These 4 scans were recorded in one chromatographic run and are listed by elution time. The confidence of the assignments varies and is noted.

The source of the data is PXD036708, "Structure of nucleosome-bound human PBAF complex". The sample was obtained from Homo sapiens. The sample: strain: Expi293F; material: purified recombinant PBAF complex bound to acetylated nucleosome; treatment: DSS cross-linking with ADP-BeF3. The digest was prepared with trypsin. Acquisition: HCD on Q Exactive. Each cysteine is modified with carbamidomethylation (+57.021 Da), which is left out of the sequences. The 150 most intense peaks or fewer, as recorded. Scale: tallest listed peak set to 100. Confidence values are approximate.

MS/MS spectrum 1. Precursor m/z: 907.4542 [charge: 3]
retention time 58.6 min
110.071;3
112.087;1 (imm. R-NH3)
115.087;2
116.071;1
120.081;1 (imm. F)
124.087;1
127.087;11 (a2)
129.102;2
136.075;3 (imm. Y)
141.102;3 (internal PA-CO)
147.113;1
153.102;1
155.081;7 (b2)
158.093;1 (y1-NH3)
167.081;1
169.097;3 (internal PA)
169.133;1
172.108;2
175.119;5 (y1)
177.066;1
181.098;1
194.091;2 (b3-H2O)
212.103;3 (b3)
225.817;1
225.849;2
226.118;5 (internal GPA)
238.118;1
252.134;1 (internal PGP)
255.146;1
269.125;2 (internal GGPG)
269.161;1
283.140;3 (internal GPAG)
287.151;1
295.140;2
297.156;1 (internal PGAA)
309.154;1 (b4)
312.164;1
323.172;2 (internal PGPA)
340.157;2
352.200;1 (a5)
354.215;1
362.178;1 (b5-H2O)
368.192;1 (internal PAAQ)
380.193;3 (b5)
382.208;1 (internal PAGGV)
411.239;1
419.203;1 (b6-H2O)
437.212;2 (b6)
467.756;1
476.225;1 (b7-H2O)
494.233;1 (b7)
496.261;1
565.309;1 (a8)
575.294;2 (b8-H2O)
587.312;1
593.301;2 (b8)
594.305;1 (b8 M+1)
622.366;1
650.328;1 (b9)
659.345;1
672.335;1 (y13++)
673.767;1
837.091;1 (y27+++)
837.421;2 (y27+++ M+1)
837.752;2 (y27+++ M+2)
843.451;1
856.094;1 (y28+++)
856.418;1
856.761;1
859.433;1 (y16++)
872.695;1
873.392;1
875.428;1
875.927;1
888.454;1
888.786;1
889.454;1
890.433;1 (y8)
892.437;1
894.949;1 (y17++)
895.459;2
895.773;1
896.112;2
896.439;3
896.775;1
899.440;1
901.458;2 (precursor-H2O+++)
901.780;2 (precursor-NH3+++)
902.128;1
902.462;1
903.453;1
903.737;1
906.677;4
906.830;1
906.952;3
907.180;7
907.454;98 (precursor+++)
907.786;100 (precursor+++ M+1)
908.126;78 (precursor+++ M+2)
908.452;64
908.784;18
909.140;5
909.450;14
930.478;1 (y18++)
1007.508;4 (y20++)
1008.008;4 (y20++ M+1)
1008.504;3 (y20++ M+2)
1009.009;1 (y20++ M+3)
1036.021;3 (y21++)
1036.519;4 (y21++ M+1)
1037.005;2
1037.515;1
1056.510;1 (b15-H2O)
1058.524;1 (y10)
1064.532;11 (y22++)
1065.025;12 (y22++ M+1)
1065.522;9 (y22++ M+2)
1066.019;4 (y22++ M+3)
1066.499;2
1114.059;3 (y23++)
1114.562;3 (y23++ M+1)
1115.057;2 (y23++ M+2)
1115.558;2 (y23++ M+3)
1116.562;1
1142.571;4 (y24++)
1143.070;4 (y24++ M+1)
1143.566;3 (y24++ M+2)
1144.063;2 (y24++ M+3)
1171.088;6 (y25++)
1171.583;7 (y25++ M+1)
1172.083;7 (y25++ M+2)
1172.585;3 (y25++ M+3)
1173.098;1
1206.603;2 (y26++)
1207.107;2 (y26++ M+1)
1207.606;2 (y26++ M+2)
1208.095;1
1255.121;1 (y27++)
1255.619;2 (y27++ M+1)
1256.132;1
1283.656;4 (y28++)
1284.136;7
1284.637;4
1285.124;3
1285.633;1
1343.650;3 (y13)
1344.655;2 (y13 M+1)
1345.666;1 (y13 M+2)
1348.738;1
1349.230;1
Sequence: GPGPAGGVGGPGAAAFRPMGPAGPAAQYQR
Match confidence: very strong

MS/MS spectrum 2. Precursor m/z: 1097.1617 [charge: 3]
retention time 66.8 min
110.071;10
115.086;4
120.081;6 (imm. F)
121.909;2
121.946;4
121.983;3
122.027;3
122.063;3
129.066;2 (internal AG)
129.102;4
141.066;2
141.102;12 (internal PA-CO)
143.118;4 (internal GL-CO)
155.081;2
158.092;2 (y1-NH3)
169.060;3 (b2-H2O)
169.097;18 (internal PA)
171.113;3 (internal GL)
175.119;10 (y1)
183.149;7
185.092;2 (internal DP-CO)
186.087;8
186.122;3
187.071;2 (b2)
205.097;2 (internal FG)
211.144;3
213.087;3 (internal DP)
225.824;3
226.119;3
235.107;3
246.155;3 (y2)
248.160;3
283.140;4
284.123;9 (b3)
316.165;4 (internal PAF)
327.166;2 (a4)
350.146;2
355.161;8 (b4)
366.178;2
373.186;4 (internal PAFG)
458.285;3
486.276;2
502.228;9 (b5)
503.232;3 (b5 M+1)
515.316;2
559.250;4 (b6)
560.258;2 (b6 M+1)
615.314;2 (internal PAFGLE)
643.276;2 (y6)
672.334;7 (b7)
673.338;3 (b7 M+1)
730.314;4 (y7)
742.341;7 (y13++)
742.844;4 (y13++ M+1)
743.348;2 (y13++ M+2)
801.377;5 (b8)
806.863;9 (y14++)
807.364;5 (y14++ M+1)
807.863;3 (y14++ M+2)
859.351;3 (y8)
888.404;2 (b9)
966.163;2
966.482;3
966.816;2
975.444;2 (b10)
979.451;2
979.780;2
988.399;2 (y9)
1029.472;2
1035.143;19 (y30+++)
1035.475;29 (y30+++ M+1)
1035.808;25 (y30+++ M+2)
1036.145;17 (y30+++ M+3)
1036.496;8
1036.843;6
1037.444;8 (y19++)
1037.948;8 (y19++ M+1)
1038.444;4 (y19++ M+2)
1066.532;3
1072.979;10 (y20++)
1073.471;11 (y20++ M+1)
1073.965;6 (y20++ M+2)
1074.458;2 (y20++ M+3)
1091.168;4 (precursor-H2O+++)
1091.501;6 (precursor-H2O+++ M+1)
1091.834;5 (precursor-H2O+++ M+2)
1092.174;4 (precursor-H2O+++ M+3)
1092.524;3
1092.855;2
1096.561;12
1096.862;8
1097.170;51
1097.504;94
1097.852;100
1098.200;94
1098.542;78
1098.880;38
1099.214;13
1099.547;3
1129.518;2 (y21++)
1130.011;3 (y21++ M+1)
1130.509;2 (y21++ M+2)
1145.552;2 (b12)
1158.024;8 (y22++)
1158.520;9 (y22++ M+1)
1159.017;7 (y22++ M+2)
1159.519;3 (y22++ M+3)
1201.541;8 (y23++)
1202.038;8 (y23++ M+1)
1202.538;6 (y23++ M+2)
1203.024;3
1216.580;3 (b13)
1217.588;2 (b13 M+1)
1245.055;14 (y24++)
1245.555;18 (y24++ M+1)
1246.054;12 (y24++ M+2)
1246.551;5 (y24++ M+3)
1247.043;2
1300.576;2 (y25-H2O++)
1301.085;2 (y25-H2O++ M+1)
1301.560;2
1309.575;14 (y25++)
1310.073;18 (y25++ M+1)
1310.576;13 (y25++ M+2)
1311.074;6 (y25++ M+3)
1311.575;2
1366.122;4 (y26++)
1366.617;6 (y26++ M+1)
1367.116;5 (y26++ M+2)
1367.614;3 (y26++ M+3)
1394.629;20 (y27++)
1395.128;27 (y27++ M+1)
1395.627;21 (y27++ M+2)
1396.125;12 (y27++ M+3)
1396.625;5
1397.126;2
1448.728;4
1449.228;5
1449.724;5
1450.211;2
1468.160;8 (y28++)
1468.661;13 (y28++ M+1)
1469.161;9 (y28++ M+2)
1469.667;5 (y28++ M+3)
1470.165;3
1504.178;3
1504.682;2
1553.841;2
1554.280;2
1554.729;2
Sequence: ADPAFGLESSGIAGTTSDEPERIEESGND[-18.0106]EAR
Match confidence: weak
Competing matches: ADPAFGLESSGIAGTTSDEPERIEESGNDE[-18.0106]AR - very weak; ADPAFGLESSGIAGTTSDEPERIEES[-18.0106]GNDEAR - very weak

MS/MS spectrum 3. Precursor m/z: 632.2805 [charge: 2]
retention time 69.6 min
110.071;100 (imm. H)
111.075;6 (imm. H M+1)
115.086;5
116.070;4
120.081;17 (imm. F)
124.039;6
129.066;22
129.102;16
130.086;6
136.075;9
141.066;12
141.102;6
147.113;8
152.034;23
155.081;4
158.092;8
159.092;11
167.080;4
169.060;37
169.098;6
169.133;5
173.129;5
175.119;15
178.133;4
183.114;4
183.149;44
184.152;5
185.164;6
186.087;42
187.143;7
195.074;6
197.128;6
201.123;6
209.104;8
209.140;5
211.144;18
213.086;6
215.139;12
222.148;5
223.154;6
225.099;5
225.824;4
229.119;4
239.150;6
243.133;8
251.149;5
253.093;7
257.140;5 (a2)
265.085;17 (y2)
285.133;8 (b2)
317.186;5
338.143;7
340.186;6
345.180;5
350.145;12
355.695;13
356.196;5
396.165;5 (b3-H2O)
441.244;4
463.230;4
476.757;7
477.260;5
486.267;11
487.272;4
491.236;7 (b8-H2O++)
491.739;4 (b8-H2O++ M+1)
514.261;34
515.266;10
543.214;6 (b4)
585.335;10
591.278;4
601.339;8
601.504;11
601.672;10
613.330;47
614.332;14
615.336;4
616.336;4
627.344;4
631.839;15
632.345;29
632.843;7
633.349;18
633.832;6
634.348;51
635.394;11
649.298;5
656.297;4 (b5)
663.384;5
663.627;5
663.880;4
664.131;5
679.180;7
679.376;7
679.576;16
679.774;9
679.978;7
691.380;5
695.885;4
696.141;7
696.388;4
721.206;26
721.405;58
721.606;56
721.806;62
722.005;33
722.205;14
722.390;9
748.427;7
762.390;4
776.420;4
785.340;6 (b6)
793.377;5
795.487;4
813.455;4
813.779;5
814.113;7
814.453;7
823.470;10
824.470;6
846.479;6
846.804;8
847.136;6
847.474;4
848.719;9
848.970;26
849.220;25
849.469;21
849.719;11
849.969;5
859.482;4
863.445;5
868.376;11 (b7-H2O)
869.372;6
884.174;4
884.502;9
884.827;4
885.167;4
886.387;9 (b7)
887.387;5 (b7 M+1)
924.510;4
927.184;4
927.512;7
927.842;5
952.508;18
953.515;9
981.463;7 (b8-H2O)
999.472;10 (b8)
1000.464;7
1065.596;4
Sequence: HFEELETIMD
Match confidence: weak

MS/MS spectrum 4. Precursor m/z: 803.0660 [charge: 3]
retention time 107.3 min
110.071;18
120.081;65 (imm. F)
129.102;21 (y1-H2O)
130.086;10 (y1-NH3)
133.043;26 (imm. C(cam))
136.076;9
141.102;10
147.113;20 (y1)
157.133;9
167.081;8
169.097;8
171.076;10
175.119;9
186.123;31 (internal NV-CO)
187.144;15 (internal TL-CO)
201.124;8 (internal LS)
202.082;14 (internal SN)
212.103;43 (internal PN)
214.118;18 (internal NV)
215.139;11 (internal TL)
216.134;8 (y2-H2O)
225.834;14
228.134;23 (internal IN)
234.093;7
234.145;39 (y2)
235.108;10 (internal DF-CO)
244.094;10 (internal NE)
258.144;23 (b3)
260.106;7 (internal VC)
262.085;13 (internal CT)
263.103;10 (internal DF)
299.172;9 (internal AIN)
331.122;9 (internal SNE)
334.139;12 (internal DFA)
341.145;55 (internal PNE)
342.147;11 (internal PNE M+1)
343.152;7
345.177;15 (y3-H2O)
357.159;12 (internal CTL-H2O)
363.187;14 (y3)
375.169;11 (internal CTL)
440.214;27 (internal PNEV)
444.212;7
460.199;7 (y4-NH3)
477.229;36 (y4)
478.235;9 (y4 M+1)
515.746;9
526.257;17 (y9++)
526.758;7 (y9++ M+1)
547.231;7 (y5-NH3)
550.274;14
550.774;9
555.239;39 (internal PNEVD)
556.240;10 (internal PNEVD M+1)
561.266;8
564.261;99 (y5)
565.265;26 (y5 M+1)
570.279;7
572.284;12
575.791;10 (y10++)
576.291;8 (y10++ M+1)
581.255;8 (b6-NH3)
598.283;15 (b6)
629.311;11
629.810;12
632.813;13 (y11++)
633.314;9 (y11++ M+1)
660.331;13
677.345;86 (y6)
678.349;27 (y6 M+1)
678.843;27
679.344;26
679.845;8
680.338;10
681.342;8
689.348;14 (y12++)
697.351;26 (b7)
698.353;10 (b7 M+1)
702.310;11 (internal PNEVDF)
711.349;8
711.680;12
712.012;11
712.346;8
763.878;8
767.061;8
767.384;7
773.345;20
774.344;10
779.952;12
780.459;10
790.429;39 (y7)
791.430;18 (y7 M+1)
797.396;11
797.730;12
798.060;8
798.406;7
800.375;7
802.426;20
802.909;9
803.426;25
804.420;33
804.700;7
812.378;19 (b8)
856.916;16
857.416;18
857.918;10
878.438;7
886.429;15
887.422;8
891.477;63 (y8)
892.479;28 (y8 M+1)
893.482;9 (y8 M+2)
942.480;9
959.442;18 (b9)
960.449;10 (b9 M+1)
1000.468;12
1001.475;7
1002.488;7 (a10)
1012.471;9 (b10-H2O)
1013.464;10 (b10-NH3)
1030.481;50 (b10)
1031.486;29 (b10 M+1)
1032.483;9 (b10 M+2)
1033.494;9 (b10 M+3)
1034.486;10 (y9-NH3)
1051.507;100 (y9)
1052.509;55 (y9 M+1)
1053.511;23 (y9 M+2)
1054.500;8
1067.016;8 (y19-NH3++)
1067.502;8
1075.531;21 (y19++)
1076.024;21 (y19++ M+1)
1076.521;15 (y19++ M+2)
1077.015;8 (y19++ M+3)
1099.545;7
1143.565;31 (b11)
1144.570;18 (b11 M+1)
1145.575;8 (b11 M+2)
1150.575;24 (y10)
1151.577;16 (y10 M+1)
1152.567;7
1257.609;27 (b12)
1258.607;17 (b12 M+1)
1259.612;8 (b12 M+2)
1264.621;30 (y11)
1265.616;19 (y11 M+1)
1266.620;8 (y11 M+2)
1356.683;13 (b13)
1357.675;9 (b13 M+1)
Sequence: SGLPNEVDFAINVCTLLSNESK
Match confidence: very strong